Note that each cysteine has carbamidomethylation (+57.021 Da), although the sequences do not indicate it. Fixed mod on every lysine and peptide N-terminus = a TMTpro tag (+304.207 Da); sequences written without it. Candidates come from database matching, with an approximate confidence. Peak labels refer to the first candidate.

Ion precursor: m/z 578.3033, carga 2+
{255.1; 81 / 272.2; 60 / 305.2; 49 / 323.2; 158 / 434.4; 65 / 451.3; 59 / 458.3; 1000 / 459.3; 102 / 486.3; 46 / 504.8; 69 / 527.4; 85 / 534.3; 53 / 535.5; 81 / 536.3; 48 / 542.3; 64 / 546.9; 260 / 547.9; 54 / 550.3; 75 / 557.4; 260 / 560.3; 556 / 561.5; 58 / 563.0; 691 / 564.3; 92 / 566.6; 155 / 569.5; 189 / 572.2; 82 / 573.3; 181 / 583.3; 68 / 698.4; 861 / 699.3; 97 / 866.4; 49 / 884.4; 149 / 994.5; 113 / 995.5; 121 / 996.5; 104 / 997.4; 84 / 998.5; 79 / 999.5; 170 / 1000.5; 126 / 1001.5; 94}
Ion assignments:
mz,ion
272.2,y2 +PR
458.3,y4 +SV
573.3,y5 +D
583.3,b2 +YD
698.4,b3 +D
884.4,b5 +SV
255.1,y2-NH3
866.4,b5-H2O
569.5,prec-H2O^2
459.3,y4 13C
699.3,b3 13C
Peptide: YDDSVPR
Match probability: 90%
Modified residues: only the fixed ones | Formula: C44[13C]7H79N11[15N]2O17 | Monoisotopic mass: 1154.5892 Da | Explained intensity: 42% | From protein: Integrin subunit alpha 6 (Itga6, A0ABK0LL92) | Precursor neutral mass: 1154.592 Da

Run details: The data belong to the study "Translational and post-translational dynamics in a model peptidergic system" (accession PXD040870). The sample under study is from Rattus norvegicus. Conditions of this sample: strain: Sprague Dawley; material: supraoptic nucleus (neuronal cell bodies); group: treatments mixed within TMT plex: control and 48 h water deprivation; fraction: 12. Digested with trypsin. Instrument: Orbitrap Fusion Lumos (fragmentation by CID). Low-resolution MS/MS; allow 0.5 m/z on fragment masses.